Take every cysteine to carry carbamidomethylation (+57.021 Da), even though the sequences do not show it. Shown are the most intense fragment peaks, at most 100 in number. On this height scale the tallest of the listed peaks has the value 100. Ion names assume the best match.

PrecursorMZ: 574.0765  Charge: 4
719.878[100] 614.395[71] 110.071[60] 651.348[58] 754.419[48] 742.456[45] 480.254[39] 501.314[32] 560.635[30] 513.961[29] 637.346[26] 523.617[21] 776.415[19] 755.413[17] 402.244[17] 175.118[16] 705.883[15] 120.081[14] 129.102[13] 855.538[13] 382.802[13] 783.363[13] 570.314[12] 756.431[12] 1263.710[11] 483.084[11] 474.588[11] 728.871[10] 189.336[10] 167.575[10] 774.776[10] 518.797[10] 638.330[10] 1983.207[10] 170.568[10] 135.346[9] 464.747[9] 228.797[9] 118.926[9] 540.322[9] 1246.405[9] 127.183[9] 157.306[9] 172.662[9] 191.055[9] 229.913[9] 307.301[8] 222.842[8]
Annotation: 175.12 [y1 +R], 402.24 [y3 +NI], 501.31 [y4 +V], 614.40 [y5 +L], 742.46 [y6 +Q], 855.54 [y7 +L], 513.96 [y12(3+)], 540.32 [b5], 754.42 [b7 +VD], 651.35 [b11(2+)], 719.88 [b12(2+) +H], 480.25 [b12(3+)], 776.42 [b13(2+) +L], 560.64 [b14(3+) +Q], 570.31 [int RYIH], 110.07 [imm H]
Peptide candidates:
#1 ARIQAVDDRYIHLQLVNIR, 99%
Modifications: none | Elemental formula: C101H169N33O28 | Bonds covered: 9 of 18 | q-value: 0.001 | Order taken from the database: A1-A5, V6-D7, D8-I11, N17-I18

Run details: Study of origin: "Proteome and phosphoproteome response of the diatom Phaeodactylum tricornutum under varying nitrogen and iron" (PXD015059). Recorded for this sample: organism: Phaeodactylum tricornutum; material: cells. Digest: trypsin. Analysis was carried out on LTQ Orbitrap Velos.